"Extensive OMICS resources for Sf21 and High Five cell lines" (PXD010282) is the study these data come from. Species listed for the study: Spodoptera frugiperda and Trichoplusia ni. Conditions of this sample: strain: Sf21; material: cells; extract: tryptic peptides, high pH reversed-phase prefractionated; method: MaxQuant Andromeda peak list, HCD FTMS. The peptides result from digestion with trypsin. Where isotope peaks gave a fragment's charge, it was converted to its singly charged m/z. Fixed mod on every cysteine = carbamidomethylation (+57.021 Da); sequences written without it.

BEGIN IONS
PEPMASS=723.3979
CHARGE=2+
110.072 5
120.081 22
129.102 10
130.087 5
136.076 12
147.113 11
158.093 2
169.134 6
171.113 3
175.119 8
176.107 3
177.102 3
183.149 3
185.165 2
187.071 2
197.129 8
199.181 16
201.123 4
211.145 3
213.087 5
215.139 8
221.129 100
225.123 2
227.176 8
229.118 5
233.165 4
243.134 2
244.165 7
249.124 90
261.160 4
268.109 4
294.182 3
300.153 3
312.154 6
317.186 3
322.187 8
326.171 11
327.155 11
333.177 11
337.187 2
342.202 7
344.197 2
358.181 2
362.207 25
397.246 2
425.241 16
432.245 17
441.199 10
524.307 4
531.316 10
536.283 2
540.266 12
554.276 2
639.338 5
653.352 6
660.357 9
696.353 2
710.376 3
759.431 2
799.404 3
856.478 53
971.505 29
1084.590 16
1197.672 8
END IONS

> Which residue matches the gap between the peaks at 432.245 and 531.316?
The spacing comes out at 99.071. That corresponds to valine (V), residue mass 99.068.

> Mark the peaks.
imm(F) (120.081), y1-H2O (129.102), y1-NH3 (130.087), y1 (147.113), internal PV-CO (169.134), internal GE (187.071), internal PV (197.129), internal LI-CO (199.181), internal ID-CO (201.123), internal DP (213.087), a2 (221.129), internal LI (227.176), internal ID (229.118), internal FL-CO (233.165), b2 (249.124), internal FL (261.160), internal DPV (312.154), internal IDP (326.171), y3 (333.177), internal LID (342.202), b3-H2O (344.197), b3 (362.207), internal IDPV (425.241), y4 (432.245), internal DPVE (441.199), internal PVEVV (524.307), y5 (531.316), y6 (660.357), y7 (759.431), y8 (856.478), y9 (971.505), y10 (1084.590), y11 (1197.672)

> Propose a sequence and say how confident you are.
TFLIDPVEVVGEK
Confidence in the match: 90%
Runners-up: none

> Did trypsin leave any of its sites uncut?
There are none.

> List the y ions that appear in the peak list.
y1, y3, y4, y5, y6, y7, y8, y9, y10 and y11.

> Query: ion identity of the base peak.
m/z 221.129 is identified as a2, representing the first 2 residues (TF), charge 1+, minus CO.